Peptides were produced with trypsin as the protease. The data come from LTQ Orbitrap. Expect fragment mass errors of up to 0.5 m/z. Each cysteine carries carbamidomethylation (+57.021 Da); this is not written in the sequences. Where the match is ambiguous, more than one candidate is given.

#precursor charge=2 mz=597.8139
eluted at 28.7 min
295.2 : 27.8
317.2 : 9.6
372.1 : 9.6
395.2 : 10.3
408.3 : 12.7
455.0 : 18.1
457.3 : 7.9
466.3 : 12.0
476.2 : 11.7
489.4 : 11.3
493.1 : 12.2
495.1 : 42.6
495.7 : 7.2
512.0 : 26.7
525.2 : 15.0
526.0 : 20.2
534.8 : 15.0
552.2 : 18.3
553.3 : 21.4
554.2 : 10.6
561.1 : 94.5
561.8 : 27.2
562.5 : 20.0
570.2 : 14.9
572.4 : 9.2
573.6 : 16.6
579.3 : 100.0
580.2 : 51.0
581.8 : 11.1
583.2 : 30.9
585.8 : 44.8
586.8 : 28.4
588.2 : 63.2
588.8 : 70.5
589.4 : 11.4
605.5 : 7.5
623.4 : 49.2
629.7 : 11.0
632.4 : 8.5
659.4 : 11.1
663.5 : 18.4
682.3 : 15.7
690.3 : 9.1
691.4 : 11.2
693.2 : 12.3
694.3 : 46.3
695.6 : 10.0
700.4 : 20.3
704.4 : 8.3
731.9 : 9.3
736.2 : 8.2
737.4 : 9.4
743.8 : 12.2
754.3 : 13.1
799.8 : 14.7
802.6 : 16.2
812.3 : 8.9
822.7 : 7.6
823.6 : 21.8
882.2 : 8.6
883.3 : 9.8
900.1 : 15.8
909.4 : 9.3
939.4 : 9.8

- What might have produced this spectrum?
  ATAQEAQSLGGR(+6), probability 99%

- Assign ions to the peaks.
  295.2 [y3]; 372.1 [b4]; 408.3 [y4]; 476.2 [y9(2+)]; 495.1 [y5]; 512.0 [y10(2+)]; 562.5 [y11(2+)]; 588.8 [parent-H2O(2+)]; 605.5 [y6-H2O]; 623.4 [y6]; 682.3 [b7-H2O]; 694.3 [y7]; 700.4 [b7]; 823.6 [y8]